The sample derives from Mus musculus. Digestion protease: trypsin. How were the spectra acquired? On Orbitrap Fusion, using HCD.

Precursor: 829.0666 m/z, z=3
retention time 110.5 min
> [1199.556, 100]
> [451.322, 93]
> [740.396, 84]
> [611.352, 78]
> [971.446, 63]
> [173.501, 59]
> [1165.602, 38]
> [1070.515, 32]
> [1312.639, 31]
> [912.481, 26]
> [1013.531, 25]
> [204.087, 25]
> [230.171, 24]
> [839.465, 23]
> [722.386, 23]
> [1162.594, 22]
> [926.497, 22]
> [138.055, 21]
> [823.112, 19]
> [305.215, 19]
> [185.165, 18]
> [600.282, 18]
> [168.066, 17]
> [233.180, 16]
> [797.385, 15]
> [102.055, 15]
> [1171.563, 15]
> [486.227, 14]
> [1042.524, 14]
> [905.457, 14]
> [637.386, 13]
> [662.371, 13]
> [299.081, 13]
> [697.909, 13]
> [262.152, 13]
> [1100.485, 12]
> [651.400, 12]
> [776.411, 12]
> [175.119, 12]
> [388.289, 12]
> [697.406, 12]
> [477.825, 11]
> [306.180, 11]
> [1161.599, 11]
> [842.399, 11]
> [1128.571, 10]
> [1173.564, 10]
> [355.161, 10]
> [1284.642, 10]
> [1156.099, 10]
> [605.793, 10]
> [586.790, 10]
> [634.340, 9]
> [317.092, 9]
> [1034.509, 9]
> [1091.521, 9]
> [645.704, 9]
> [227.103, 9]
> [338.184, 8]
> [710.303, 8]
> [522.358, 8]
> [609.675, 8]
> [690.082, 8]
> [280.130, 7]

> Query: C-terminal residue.
K, that is, lysine.

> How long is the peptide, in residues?
Length: 18 residues.

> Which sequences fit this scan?
VLNDRDEEVELC[+57.0215]SSVEC[+57.0215]K[+304.2071] [99%]

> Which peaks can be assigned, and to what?
451.322	y1 +K[+304.2071]
611.352	y2 +C[+57.0215]
306.180	y2^2
740.396	y3 +E
839.465	y4 +V
926.497	y5 +S
1013.531	y6 +S
1173.564	y7 +C[+57.0215]
842.399	b7
971.446	b8 +E
486.227	b8^2
1070.515	b9 +V
1199.556	b10 +E
600.282	b10^2
1312.639	b11 +L
722.386	y3-18
185.165	a2
1042.524	a9
1171.563	a10
1284.642	a11
102.055	imm. E
305.215	tag ion

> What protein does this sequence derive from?
Clustered mitochondria protein homolog (Cluh, Q5SW19), residues 535 to 552.

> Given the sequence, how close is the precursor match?
The calculated m/z comes out at 829.0672, for an error of -0.7 ppm.

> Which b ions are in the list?
b7, b8, b9, b10 and b11.

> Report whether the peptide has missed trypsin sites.
Count: 1. Location: after R5.